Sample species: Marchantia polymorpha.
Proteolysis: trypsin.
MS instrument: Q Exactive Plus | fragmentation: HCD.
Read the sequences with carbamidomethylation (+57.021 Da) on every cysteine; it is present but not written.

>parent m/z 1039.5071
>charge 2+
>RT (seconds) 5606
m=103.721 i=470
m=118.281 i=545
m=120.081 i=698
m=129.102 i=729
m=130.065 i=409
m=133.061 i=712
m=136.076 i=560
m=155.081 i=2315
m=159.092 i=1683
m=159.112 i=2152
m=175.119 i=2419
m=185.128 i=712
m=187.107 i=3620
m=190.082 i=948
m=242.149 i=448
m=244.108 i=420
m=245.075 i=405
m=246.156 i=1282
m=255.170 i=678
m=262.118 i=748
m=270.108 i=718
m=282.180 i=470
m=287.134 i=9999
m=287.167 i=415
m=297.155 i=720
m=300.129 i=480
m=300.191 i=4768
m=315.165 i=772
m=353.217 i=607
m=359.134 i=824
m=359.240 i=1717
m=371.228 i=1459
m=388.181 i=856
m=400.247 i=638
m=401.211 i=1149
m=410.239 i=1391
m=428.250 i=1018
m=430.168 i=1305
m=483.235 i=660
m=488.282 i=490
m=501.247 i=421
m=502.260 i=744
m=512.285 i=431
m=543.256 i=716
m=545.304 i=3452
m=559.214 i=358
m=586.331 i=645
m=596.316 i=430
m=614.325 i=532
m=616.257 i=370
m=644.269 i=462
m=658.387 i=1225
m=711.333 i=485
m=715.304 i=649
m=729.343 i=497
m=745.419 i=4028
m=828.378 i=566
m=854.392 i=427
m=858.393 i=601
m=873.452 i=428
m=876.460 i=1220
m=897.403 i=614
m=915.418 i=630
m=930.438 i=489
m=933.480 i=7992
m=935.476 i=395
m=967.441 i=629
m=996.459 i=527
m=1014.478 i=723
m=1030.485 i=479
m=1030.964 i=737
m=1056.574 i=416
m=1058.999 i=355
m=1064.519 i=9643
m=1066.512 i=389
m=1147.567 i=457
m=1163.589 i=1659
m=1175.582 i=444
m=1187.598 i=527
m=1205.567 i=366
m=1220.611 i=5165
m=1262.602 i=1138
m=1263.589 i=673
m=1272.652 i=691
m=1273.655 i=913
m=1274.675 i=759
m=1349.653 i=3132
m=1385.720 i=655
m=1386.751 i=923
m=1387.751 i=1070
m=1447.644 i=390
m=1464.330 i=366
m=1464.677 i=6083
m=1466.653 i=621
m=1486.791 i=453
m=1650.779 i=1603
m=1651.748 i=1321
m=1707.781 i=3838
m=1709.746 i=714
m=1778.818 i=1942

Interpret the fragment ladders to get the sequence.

Precursor: m/z 1039.5071; charge: 2+; neutral mass: 2077.000 Da.

y series, read from the C-terminus, beginning at water plus a proton (19.018):
y1 175.119: +156.101 = R
y2 246.156: +71.037 = A
y3 359.240: +113.084 = L/I
y4 488.282: +129.042 = E
y5 545.304: +57.022 = G
y6 658.387: +113.083 = L/I
y7 745.419: +87.032 = S
y8 876.460: +131.041 = M
y9 933.480: +57.020 = G
y10 1064.519: +131.039 = M
y11 1163.589: +99.070 = V
y12 1220.611: +57.022 = G
y13 1349.653: +129.042 = E
y14 1464.677: +115.024 = D
y16 1707.781: +243.104 = possibly D + K, or D + Q, or E + N, or G + W
y17 1778.818: +71.037 = A
Gap from the last y ion to MH+: 299.19 = a gap, left open

b series | from N-terminus | start H+ (1.007):
b2 187.107: +186.100 = possibly S + V
b3 300.191: +113.084 = L/I
b4 371.228: +71.037 = A
b5 428.250: +57.022 = G
b6 614.325: +186.075 = W
b8 858.393: +244.068 = possibly D + E
b9 915.418: +57.025 = G
b10 1014.478: +99.060 = V

What the steps support is [186.100 Da]LAGWDEGVMGMSLGELAR; they leave the rest open. L = Leu or Ile.

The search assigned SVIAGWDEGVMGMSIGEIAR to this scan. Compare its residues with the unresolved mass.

The gap of 186.100 is SV, calculated 186.100.
The whole peptide comes to 2076.997 Da, against 2077.000 measured.

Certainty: firm
Matched peaks:
- 159.092: immonium W
- 159.112: a2
- 175.119: y1
- 185.128: internal-IA
- 187.107: b2
- 242.149: internal-IAG
- 244.108: internal-GW
- 245.075: internal-DE
- 246.156: y2
- 282.180: b3-H2O
- 300.191: b3
- 353.217: b4-H2O
- 359.134: internal-GWD
- 359.240: y3
- 371.228: b4
- 410.239: b5-H2O
- 428.250: b5
- 430.168: internal-AGWD
- 488.282: y4
- 545.304: y5
- 586.331: a6
- 596.316: b6-H2O
- 614.325: b6
- 658.387: y6
- 745.419: y7
- 854.392: y16++
- 858.393: b8
- 876.460: y8
- 897.403: b9-H2O
- 915.418: b9
- 933.480: y9
- 1014.478: b10
- 1064.519: y10
- 1163.589: y11
- 1220.611: y12
- 1349.653: y13
- 1447.644: y14-NH3
- 1464.677: y14
- 1707.781: y16
- 1778.818: y17